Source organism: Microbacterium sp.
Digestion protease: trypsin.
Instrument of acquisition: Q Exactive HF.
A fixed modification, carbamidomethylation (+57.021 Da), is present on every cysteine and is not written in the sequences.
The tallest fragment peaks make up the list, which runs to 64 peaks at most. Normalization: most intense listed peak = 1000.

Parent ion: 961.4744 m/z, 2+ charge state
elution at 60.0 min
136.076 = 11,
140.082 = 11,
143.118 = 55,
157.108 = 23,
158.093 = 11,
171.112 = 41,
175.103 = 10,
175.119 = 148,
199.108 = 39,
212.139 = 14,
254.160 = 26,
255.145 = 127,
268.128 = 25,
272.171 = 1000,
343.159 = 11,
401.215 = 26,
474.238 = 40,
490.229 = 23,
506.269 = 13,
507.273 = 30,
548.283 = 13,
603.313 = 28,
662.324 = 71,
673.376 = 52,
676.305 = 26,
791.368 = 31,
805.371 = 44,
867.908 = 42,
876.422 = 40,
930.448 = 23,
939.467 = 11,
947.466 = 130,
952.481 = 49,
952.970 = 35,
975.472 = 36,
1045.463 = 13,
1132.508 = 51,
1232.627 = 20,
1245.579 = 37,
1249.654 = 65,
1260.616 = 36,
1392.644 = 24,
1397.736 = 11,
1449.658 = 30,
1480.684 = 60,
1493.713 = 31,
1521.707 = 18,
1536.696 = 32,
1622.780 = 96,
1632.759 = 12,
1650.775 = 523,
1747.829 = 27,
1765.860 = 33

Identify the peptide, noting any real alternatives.
GIPTSGFLSDRENFEPR [0.99]

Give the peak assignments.
a2+ (143.12), y1-H2O+ (157.11), y1-NH3+ (158.09), b2+ (171.11), y1+ (175.12), int(PT) (199.11), y2-H2O+ (254.16), y2-NH3+ (255.15), y2+ (272.17), int(PTSG) (343.16), y3+ (401.22), int(PTSGF) (490.23), y4+ (548.28), int(PTSGFL) (603.31), y5+ (662.32), y6+ (791.37), y15-NH3++ (867.91), y15++ (876.42), y7-NH3+ (930.45), y7+ (947.47), b10+ (975.47), y8-NH3+ (1045.46), y9-NH3+ (1132.51), a12+ (1232.63), y10-NH3+ (1245.58), b12+ (1260.62), y11-NH3+ (1392.64), y13-NH3+ (1536.70), a15+ (1622.78), b15-H2O+ (1632.76), b15+ (1650.78), b16+ (1747.83)